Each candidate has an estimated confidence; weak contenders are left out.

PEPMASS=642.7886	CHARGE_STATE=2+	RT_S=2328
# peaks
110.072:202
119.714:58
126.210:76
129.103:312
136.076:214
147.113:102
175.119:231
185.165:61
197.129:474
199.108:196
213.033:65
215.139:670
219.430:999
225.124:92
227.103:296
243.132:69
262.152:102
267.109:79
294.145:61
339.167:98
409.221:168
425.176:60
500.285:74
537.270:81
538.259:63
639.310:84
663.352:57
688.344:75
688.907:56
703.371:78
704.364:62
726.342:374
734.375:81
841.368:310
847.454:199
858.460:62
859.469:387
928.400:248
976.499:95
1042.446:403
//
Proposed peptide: EINSDSTEFSR (0.99)
Chemical formula: C52H81N15O23 | Bond coverage: 9 of 10 | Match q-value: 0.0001 | Protein match: Protein Gawky (gw, Q8SY33) | Taxon: Drosophila melanogaster | Residues whose order the peaks leave open: E1-I2
Peak labels: y1 +R = 175.12 | y2 +S = 262.15 | y3 +F = 409.22 | y4 +E = 538.26 | y5 +T = 639.31 | y6 +S = 726.34 | y7 +D = 841.37 | y8 +S = 928.40 | y9 +N = 1042.45 | b2 +EI = 243.13 | b2-18 = 225.12 | b3-18 = 339.17 | a2 = 215.14

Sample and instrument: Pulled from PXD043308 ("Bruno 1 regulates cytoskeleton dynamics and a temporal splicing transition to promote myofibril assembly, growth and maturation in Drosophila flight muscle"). Organism(s): Drosophila melanogaster. Recorded for this sample: material: flight muscle. The digest was prepared with trypsin. Fragmentation was carried out by HCD, with Q Exactive HF as the instrument.